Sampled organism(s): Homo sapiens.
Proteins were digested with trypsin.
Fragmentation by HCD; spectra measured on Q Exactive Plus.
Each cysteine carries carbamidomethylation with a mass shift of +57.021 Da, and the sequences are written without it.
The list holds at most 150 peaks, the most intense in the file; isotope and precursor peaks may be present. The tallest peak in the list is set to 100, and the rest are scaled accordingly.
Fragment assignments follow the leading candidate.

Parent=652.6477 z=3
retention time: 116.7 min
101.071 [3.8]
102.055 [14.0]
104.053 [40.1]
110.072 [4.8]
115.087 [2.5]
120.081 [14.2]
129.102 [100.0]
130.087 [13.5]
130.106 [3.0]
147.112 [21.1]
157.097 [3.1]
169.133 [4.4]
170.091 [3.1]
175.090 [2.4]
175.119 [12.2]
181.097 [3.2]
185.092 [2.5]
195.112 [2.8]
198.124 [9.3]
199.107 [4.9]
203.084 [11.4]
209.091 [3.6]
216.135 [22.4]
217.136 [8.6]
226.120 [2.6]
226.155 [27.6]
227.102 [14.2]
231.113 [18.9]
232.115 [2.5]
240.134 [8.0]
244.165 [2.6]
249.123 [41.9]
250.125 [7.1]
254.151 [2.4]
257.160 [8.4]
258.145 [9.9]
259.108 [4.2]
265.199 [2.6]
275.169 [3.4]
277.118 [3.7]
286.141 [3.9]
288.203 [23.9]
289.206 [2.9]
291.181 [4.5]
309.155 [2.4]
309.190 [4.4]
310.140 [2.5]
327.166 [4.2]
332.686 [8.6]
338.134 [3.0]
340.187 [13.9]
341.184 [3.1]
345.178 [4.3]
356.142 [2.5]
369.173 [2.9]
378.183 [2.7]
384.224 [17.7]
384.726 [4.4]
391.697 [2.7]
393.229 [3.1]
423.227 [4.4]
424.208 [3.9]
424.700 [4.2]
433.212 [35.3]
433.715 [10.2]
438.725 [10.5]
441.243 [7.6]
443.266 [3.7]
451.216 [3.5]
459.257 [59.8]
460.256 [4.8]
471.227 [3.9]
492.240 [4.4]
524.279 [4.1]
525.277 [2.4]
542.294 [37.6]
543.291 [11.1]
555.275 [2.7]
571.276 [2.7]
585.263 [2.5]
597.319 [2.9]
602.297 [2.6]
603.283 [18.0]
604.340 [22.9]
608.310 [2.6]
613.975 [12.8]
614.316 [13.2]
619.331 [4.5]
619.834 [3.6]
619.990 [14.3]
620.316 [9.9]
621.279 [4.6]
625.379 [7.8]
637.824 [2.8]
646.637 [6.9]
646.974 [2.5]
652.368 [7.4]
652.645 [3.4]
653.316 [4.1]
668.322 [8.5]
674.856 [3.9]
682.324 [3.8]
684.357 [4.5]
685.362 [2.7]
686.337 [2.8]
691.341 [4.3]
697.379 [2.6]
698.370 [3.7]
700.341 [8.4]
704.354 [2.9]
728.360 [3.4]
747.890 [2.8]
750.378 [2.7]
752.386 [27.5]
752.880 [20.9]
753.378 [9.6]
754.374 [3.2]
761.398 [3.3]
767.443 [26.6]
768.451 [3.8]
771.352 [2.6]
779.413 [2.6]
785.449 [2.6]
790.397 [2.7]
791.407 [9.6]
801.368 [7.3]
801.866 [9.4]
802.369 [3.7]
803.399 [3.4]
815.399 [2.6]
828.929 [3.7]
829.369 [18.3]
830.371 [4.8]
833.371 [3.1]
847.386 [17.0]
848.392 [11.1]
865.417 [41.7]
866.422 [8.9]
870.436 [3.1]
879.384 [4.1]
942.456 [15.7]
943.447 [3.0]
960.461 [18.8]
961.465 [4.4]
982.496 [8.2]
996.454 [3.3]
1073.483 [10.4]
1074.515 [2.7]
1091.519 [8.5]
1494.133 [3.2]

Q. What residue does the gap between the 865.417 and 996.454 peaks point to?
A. The interval measures 131.037 and matches methionine (M), residue mass 131.040.

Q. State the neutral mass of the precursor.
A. Taking the proton mass 1.00728 off the m/z and then multiplying by 3 gives 1954.921 Da.

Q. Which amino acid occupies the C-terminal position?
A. That is lysine (K).

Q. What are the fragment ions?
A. 101.07 [immonium Q]; 102.06 [a1]; 104.05 [immonium M]; 120.08 [immonium F]; 129.10 [y1-H2O]; 130.09 [y1-NH3]; 130.11 [y1-H2O+i]; 147.11 [y1]; 157.10 [int PS-CO]; 185.09 [int PS]; 198.12 [int SK-H2O]; 199.11 [int EP-CO]; 209.09 [int EP-H2O]; 216.14 [int SK]; 217.14 [int SK+i]; 226.16 [int PK]; 227.10 [int EP]; 249.12 [a2]; 250.13 [a2+i]; 257.16 [y2-H2O]; 258.15 [y2-NH3]; 259.11 [b2-H2O]; 275.17 [y2]; 277.12 [b2]; 338.13 [int EPE-H2O]; 340.19 [int PEL]; 345.18 [y3-NH3]; 356.14 [int EPE]; 384.22 [y7-H3PO4²⁺]; 384.73 [y7-H3PO4²⁺+i]; 424.21 [y7-H2O²⁺]; 424.70 [y7-NH3²⁺]; 433.21 [y7²⁺]; 433.72 [y7²⁺+i]; 441.24 [y4-H2O]; 459.26 [y4]; 460.26 [y4+i]; 471.23 [int PELM]; 492.24 [b4]; 542.29 [y5-H3PO4]; 555.28 [y9²⁺]; 603.28 [b5-H2O]; 619.33 [y11-H3PO4²⁺]; 619.83 [y11-H3PO4²⁺+i]; 619.99 [precursor-H3PO4³⁺]; 621.28 [b5]; 646.64 [precursor-H2O³⁺]; 646.97 [precursor-H2O³⁺+i]; 652.65 [precursor³⁺]; 668.32 [y11²⁺]; 700.34 [b6-H2O]; 747.89 [y13-H3PO4²⁺]; 767.44 [y7-H3PO4]; 768.45 [y7-H3PO4+i]; 791.41 [y14-H3PO4²⁺]; 829.37 [b7-H2O]; 830.37 [b7-H2O+i]; 847.39 [b7]; 848.39 [b7+i]; 865.42 [y7]; 866.42 [y7+i]; 942.46 [b8-H2O]; 943.45 [b8-NH3]; 960.46 [b8]; 961.47 [b8+i]; 996.45 [y8]; 1073.48 [b9-H2O]; 1091.52 [b9]

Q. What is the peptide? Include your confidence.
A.
  EFSKEPELMPKT[Phospho]PSQK | 0.99

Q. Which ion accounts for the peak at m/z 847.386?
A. The identity of the m/z 847.386 peak is b7: the first 7 residues (EFSKEPE), charge 1+.

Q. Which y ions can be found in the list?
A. y1, y2, y4, y7, y8, y9 and y11.